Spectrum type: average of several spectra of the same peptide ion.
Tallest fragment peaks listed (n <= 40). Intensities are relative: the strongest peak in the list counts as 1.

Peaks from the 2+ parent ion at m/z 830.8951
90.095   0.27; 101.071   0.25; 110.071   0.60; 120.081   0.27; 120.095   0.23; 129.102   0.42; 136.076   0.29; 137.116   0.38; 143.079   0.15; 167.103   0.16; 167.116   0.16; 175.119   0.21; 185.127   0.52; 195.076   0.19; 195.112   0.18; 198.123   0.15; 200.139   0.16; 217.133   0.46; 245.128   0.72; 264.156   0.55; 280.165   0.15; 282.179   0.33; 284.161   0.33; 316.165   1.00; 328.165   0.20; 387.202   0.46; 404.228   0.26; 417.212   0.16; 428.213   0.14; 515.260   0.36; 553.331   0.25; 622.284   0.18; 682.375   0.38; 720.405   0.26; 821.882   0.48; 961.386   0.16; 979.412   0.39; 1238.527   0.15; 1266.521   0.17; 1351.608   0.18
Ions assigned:
101.071  imm Q
136.076  imm Y
167.116  y1-H2O
185.127  y1
282.179  y2
553.331  y5
622.284  b4
682.375  y6
821.882  precursor-H2O++
979.412  b7
1238.527  a10
1266.521  b10
Call: R[Label:13C(6)15N(4)]YYEQNDESALPR[Label:13C(6)15N(4)] 99%
Theoretical neutral mass: 1659.7756 Da | Intensity explained: 29% | Backbone bonds with an ion: 6 of 12 | From protein: Dihydroxy-acid dehydratase (ilvD, P05791) | Position in protein: 245-257 | Organism: Escherichia coli | Order not shown by the fragments: R1-E4, Q5-D7, S9-A10

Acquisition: The sample originates from Escherichia coli. Precursors were fragmented using HCD.